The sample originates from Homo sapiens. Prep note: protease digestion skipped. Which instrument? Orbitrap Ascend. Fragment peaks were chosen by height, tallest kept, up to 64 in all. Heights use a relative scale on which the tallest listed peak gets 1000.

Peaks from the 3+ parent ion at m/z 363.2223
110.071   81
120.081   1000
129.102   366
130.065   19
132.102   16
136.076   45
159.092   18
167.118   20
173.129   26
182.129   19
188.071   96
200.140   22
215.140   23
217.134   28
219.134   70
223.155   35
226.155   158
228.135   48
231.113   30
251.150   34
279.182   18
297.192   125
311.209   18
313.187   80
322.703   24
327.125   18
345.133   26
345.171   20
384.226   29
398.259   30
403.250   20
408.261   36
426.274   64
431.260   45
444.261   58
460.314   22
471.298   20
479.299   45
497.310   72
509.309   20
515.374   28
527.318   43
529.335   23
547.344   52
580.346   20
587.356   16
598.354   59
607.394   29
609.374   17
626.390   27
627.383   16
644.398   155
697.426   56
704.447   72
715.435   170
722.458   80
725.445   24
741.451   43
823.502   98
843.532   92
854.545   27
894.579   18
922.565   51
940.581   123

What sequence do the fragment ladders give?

A precursor at m/z 363.2223 with charge 3+ means a neutral mass of 1086.645 Da.

y series, C-terminal residue first, counted from water plus a proton (19.018):
y2 219.134: +200.116 = a gap consistent with L/I + S, or T + V
y4 460.314: +241.180 = a gap consistent with K + L/I
y5 547.344: +87.030 = S
y6 644.398: +97.054 = P
y7 715.435: +71.037 = A
y8 843.532: +128.097 = K
y9 940.581: +97.049 = P
From the final y ion to the whole peptide (MH+): 147.07 = F

So far the sequence reads FPKAPS(241.180 Da)(200.116 Da), with masses in place of the unread parts.

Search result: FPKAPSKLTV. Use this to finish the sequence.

KL accounts for the 241.180 gap (calc. 241.179).
TV accounts for the 200.116 gap (calc. 200.116).
The peptide's calculated mass is 1086.644 Da.

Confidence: confident, 99%
Marked peaks: imm. F 120.081; y7 715.435; internal-PK 226.155; y6 644.398; internal-PKA 297.192; y9 940.581; y8 843.532; internal-PSK 313.187; y2 219.134; internal-PSKL 426.274; b4 444.261; y7-H2O 697.426; y5 547.344; y9-H2O 922.565; internal-PSKLT 527.318; internal-KAPS 384.226; a2 217.134; y6-H2O 626.390; y6²⁺ 322.703; internal-LT 215.140; y5-H2O 529.335; y4 460.314; internal-KA 200.140; internal-PKAPSK 609.374